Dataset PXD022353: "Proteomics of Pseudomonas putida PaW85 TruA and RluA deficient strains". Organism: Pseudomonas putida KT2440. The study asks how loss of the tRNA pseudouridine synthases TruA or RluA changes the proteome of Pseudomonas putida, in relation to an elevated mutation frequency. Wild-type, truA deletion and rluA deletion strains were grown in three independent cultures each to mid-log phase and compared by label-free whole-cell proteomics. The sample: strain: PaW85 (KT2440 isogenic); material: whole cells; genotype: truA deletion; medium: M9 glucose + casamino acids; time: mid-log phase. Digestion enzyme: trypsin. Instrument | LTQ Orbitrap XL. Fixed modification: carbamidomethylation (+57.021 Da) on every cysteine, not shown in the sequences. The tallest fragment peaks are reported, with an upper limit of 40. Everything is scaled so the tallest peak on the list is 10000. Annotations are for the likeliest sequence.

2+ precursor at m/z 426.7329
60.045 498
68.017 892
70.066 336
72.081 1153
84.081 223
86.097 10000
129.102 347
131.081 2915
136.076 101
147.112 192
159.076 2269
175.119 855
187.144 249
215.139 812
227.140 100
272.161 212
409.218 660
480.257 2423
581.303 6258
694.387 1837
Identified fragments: 175.119 = y1 +R, 409.218 = y3 +AY, 480.257 = y4 +A, 581.303 = y5 +T, 694.387 = y6 +I, 159.076 = b2 +AS, 272.161 = b3 +I, 131.081 = a2, 187.144 = int(IT-CO), 215.139 = int(IT), 60.045 = imm. S, 86.097 = imm. L/I, 136.076 = imm. Y
Assignment: ASITAAYR
Est. probability: 0.80
Neutral mass: 851.451 Da